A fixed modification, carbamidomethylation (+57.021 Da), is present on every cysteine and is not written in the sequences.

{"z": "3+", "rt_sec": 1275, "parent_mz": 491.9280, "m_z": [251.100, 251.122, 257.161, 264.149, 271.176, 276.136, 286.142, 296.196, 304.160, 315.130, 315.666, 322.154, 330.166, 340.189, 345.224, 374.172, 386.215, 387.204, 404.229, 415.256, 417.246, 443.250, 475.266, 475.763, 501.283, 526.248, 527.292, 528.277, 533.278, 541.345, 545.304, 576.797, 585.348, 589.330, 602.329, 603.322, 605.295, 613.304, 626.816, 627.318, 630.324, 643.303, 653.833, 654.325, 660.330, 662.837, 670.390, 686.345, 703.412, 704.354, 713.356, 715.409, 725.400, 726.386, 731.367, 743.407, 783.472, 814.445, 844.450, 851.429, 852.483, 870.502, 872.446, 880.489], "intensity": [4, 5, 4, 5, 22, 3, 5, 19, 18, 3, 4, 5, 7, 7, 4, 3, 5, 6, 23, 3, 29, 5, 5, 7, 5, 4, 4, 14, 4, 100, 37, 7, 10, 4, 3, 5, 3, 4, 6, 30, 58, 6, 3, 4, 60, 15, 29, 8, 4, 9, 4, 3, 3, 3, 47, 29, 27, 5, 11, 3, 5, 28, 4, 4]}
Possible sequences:
* KQFPELADQLER, 99%
Calculated monoisotopic mass: 1472.7623 Da; Precursor error: -0.1 ppm; Share of listed intensity explained: 51%; Bonds covered: 9 of 11; Precursor neutral mass: 1472.762 Da
Peak assignments:
257.161	b2
264.149	y4-H2O++
276.136	internal QF
304.160	y2
315.130	internal ADQ
315.666	b5++
322.154	y5-NH3++
340.189	internal PEL
374.172	internal FPE
386.215	b3-H2O
387.204	b3-NH3
404.229	b3
417.246	y3
501.283	b4
526.248	internal PELAD
527.292	y4-H2O
528.277	y4-NH3
545.304	y4
602.329	a5
630.324	b5
643.303	y5-NH3
660.330	y5
713.356	y6-H2O
715.409	a6
725.400	b6-H2O
726.386	b6-NH3
731.367	y6
743.407	b6
814.445	b7
844.450	y7
Probable second peptide in the scan: LSLEPVAVR [z=2] - y3 345.224, b4 443.250, y5 541.345, y6 670.390, y7 783.472, y8 870.502

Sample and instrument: Sample species: Myxococcus xanthus. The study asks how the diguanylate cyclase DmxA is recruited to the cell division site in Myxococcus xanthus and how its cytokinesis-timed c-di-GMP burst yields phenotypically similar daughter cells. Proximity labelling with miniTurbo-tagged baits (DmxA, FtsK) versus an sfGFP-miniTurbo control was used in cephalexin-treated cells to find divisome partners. Experimental condition: material: cells; treatment: biotin 100 µM and cephalexin 35 µg/ml; time: 4 h; medium: 1% CTT liquid medium; extract: streptavidin enrichment of biotinylated proteins, on-bead tryptic digest. The protease used was trypsin. Fragment spectra were generated by HCD and measured on Orbitrap Exploris 480.